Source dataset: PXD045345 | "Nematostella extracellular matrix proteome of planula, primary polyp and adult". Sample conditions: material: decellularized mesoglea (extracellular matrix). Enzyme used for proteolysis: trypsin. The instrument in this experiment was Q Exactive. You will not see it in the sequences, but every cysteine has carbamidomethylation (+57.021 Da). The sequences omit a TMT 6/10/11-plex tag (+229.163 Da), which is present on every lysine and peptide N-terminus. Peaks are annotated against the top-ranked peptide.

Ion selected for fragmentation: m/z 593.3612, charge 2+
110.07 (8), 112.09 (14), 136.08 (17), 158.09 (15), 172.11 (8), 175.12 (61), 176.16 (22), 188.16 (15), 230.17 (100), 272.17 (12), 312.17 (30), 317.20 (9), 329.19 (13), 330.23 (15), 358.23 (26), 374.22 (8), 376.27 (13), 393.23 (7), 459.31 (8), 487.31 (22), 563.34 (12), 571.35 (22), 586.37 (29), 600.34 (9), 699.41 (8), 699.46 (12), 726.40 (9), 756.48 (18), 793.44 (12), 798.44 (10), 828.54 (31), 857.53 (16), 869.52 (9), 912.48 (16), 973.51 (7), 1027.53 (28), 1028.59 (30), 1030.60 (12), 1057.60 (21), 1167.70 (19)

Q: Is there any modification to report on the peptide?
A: None.

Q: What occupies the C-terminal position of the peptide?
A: Arginine (R)

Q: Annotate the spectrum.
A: 175.12 [y1], 329.19 [y3], 600.34 [y6], 699.41 [y7], 869.52 [y9], 317.20 [b1], 374.22 [b2], 487.31 [b3], 586.37 [b4], 699.46 [b5], 756.48 [b6], 857.53 [b7], 158.09 [y1-NH3], 312.17 [y3-NH3], 459.31 [a3], 112.09 [imm. R-NH3], 230.17 [intact tag]

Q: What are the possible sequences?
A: SGLVIGTPGR, probability 99%

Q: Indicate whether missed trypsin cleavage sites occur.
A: It has none.

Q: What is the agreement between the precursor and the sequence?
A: Theoretical m/z = 593.3613, thus error = -0.1 ppm.

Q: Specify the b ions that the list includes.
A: b1, b2, b3, b4, b5, b6 and b7.

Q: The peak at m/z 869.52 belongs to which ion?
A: What appears at m/z 869.52 is y9, namely the last 9 residues (GLVIGTPGR), charge 1+.